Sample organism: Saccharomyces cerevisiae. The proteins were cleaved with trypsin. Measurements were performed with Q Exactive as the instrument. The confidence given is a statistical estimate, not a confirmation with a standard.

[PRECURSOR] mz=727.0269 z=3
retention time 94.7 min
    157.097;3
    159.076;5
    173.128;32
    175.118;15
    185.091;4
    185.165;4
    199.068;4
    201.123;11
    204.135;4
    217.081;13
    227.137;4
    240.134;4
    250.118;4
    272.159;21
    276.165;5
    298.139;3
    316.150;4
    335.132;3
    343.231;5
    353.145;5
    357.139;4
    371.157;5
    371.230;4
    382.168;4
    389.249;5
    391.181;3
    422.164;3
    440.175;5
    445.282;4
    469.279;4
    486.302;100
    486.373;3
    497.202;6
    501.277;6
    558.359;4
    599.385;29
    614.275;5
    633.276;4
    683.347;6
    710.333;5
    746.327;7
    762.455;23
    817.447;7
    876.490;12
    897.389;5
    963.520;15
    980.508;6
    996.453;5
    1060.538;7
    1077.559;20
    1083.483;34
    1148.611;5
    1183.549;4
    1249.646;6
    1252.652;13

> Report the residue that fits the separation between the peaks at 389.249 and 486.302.
The step is 97.053; proline (P) has residue mass 97.053 and matches it.

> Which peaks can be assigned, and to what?
157.097 [int GV] | 159.076 [a2] | 175.118 [y1] | 185.091 [int PS] | 276.165 [y2] | 371.157 [b4-H2O] | 389.249 [y3] | 469.279 [y4-NH3] | 486.302 [y4] | 599.385 [y5] | 614.275 [b7-H2O] | 746.327 [b8] | 762.455 [y6] | 876.490 [y7] | 963.520 [y8] | 1060.538 [y9-NH3] | 1077.559 [y9] | 1249.646 [y11]

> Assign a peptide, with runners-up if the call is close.
EGTTSGVNPSTANSNYLPLTR (0.99)

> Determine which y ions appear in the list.
y1, y2, y3, y4, y5, y6, y7, y8, y9 and y11.